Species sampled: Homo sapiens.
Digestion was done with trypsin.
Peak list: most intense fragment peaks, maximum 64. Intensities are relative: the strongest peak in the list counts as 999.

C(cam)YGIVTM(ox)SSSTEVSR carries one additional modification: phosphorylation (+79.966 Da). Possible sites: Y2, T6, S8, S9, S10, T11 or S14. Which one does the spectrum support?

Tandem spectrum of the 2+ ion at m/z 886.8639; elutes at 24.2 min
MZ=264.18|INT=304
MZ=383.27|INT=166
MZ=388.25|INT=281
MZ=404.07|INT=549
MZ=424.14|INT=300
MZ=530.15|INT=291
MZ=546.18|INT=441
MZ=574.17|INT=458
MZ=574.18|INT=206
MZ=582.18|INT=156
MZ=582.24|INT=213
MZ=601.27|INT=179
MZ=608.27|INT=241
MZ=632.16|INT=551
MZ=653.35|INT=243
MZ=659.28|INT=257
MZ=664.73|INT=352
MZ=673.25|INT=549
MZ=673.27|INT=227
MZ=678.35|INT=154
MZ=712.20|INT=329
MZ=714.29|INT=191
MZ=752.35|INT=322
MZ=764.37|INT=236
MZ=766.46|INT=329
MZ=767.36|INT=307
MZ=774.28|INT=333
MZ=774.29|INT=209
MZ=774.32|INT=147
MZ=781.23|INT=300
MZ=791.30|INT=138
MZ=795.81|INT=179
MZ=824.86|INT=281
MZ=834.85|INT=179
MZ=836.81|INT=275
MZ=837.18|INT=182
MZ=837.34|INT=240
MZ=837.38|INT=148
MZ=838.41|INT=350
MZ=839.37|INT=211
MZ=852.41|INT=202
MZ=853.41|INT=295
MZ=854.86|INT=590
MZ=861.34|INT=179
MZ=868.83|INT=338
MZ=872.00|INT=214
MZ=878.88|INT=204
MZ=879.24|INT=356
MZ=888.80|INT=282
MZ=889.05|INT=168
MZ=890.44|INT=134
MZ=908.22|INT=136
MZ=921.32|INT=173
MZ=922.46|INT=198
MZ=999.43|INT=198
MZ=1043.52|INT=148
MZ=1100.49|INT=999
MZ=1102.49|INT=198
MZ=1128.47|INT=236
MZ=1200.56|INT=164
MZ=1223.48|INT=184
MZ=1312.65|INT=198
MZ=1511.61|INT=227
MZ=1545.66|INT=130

The answer is Y2, corresponding to C(cam)Y(ph)GIVTM(ox)SSSTEVSR. What is seen for b2 at 404.07, b5 at 673.25 and y10 at 1100.49 fits Y2 and does not fit T6. When tested against b2 at 404.07, b5 at 673.25 and y10 at 1100.49, the placement at Y2 holds and the placement at S8 does not. Y2, not S9, is consistent with b2 at 404.07, b5 at 673.25 and y10 at 1100.49.

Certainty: 99%
Ion assignments: [(1100.49, "y10"), (854.86, "precursor-64^2"), (404.07, "b2"), (673.25, "b5"), (574.17, "b4"), (546.18, "a4"), (1511.61, "b13"), (774.29, "b6"), (852.41, "y8"), (999.43, "y9"), (1312.65, "y12"), (921.32, "b7"), (678.35, "y6")]